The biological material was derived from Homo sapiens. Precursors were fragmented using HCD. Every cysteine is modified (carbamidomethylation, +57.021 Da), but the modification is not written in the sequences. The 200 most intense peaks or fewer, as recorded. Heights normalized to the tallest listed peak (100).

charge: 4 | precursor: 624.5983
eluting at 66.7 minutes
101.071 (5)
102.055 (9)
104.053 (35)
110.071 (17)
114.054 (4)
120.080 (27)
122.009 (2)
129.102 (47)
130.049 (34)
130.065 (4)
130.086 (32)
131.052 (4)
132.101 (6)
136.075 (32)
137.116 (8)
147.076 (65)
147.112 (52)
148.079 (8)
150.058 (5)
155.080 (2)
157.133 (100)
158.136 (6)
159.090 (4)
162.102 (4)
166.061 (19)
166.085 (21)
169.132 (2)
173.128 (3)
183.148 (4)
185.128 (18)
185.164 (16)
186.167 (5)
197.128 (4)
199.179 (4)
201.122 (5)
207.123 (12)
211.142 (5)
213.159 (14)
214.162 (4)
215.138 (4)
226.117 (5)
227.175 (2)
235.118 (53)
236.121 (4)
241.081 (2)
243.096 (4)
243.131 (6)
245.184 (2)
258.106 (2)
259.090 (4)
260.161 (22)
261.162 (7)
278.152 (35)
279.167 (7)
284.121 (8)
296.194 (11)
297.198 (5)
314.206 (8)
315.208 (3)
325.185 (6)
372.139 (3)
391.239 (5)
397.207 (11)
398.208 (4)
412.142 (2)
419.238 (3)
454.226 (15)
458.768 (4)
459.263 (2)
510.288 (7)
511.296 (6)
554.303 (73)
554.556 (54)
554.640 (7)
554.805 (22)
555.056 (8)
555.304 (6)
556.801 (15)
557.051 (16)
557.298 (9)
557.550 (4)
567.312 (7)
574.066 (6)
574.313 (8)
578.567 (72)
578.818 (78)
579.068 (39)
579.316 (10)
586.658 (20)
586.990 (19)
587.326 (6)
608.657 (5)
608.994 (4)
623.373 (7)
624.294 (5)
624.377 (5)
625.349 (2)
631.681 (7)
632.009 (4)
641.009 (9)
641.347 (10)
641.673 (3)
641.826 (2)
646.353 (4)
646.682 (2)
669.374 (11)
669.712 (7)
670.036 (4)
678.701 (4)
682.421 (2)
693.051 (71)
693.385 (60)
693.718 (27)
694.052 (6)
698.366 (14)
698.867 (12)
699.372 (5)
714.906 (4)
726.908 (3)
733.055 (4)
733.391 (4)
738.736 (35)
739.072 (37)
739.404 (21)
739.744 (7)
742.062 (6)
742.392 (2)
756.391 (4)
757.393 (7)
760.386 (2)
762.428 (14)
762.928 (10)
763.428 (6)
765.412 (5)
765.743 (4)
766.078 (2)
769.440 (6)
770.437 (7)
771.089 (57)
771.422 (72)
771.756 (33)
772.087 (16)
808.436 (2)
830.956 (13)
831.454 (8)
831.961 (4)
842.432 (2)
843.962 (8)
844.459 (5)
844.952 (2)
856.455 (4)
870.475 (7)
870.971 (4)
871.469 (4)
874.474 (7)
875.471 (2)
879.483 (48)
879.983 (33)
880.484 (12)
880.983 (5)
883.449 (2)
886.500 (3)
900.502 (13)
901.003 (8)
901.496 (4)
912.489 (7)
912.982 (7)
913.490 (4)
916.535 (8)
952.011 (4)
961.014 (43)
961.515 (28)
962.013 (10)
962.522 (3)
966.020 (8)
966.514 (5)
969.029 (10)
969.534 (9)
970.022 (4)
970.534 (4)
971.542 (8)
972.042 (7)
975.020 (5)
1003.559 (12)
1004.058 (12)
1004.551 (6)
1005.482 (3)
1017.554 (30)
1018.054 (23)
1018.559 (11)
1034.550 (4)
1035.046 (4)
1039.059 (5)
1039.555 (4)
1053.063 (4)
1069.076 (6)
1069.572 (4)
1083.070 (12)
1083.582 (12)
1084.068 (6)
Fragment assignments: 147.112 [y1] | 278.152 [y2] | 391.239 [y3] | 554.303 [y4] | 883.449 [y7] | 641.826 [y11 2+] | 698.366 [y12 2+] | 631.681 [y16 3+] | 1003.559 [y17 2+] | 669.374 [y17 3+] | 1039.059 [y18 2+] | 693.051 [y18 3+] | 738.736 [y19 3+] | 771.089 [y20 3+] | 578.567 [y20 4+] | 185.128 [b2] | 419.238 [b4] | 971.542 [b18 2+] | 1053.063 [b19 2+] | 129.102 [y1-H2O] | 130.086 [y1-NH3] | 157.133 [a2] | 104.053 [imm. M] | 110.071 [imm. H] | 136.075 [imm. Y] | 158.136 [a2 13C] | 578.818 [y20 4+ 13C] | 579.068 [y20 4+ 13C2] | 579.316 [y20 4+ 13C3] | 669.712 [y17 3+ 13C] | 693.385 [y18 3+ 13C] | 693.718 [y18 3+ 13C2] | 694.052 [y18 3+ 13C3] | 698.867 [y12 2+ 13C] | 699.372 [y12 2+ 13C2] | 739.072 [y19 3+ 13C] | 739.404 [y19 3+ 13C2] | 739.744 [y19 3+ 13C3] | 771.422 [y20 3+ 13C] | 771.756 [y20 3+ 13C2] | 772.087 [y20 3+ 13C3] | 972.042 [b18 2+ 13C] | 1004.058 [y17 2+ 13C] | 1039.555 [y18 2+ 13C]
Peptide call: ALPHAILRLDLAGRDLTDYLMK [90%]
Calculated mass: 2494.3730 Da
Share of listed intensity explained: 47%
Measured neutral mass: 2494.364 Da